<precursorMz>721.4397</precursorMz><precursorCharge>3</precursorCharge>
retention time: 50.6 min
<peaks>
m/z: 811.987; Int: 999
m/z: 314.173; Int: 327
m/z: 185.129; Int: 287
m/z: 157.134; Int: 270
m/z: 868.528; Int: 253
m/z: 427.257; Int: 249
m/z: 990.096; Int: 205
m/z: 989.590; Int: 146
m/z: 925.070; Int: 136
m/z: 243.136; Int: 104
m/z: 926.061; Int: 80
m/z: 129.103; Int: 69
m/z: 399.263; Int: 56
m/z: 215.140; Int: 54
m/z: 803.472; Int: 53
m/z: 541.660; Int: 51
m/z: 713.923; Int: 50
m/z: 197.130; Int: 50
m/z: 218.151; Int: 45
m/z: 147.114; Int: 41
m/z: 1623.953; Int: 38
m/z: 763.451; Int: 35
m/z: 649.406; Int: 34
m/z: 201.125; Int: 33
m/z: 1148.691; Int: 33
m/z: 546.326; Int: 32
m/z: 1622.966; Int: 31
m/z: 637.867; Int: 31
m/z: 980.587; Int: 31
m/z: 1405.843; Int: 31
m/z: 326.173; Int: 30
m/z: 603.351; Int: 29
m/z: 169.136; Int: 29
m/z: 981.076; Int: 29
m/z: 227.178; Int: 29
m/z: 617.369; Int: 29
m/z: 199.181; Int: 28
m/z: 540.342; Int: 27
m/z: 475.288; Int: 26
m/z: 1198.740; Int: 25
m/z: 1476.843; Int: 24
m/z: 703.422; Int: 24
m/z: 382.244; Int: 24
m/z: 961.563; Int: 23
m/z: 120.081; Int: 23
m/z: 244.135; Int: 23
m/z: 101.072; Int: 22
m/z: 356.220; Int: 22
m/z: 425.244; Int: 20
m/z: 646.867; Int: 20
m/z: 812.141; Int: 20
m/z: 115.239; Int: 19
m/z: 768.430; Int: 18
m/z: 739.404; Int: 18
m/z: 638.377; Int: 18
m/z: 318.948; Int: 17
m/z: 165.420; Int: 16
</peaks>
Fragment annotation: 147.114 y1, 218.151 y2, 475.288 y5, 546.326 y6, 617.369 y7, 1198.740 y12, 649.406 y13²⁺, 713.923 y14²⁺, 763.451 y15²⁺, 1622.966 y16, 811.987 y16²⁺, 868.528 y17²⁺, 925.070 y18²⁺, 989.590 y19²⁺, 185.129 b2, 314.173 b3, 427.257 b4, 540.342 b5, 129.103 y1-H2O, 201.125 y2-NH3, 803.472 y16-NH3²⁺, 980.587 y19-H2O²⁺, 981.076 y19-NH3²⁺, 157.134 a2, 399.263 a4, 169.136 internal-PV-CO, 197.130 internal-PV, 199.181 internal-II-CO, 215.140 internal-LE-CO, 227.178 internal-II, 243.136 internal-LE, 326.173 internal-PVE, 356.220 internal-LEI, 425.244 internal-PVEV, 990.096 y19²⁺ iso1
Sequence: ALEIIPVEVVVRNIAAGSLAK
Estimated confidence: almost certain
Elemental formula: C98H172N26O28 | Monoisotopic mass: 2161.2834 Da | Backbone bonds with an ion: 13 of 20 | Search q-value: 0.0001 | From protein: Phosphoribosylaminoimidazole-succinocarboxamide synthase (purC, A0A1M6IVI9) | Location: 83-103 | Neutral mass: 2161.297 Da | Residues whose order the peaks leave open: A1-L2, V10-I14, G17-L19

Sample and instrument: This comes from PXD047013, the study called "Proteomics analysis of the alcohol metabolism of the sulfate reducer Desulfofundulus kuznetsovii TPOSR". Sample species: Desulfofundulus sp. TPOSR. Sample details: strain: TPOSR (DSM 110707); genome: GCF_011393055.1; material: cells; treatment: lactate (20 mM) as electron donor; time: mid-exponential phase. Proteins were cut into peptides with trypsin. Instrument and fragmentation method: Orbitrap Exploris 480, HCD.